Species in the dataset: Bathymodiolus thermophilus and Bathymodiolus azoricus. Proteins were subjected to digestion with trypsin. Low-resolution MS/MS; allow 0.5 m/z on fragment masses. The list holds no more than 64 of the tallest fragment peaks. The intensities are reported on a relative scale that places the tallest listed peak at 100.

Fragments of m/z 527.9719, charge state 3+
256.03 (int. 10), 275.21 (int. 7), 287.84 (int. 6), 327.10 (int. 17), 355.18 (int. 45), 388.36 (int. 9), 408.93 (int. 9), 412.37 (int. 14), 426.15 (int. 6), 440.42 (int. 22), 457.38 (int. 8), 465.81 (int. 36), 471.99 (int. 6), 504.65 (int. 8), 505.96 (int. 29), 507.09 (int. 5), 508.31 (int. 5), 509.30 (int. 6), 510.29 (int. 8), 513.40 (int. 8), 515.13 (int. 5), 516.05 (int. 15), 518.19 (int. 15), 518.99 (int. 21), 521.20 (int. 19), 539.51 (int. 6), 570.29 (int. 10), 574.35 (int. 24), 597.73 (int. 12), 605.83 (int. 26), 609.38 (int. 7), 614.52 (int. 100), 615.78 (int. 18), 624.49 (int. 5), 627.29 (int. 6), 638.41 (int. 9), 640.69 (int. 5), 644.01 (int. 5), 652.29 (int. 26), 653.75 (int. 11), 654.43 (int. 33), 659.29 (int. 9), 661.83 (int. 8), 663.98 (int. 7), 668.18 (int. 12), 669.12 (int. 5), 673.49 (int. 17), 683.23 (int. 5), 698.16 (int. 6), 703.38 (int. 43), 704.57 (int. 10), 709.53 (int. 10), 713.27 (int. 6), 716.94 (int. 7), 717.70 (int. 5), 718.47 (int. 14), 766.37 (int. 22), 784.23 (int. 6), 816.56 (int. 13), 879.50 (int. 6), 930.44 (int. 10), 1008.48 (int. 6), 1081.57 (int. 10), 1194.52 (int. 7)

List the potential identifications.
VGVVPSINLEWIQK
Confidence: 0.99

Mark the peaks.
- y2 +QK, 275.21
- y3 +I, 388.36
- y4 +W, 574.35
- y4++, 287.84
- y5 +E, 703.38
- y6 +L, 816.56
- y6++, 408.93
- y7 +N, 930.44
- y7++, 465.81
- y10++ +PSI, 614.52
- y11++ +V, 663.98
- b3 +VGV, 256.03
- b4 +V, 355.18
- b7 +PSI, 652.29
- b8 +N, 766.37
- b9 +L, 879.50
- b9++, 440.42
- b10 +E, 1008.48
- b11 +W, 1194.52
- b11++, 597.73
- b12++ +I, 654.43
- b13++ +Q, 718.47
- y8-H2O++, 513.40
- b13-H2O++, 709.53
- y5 13C, 704.57

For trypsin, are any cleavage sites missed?
The peptide contains none.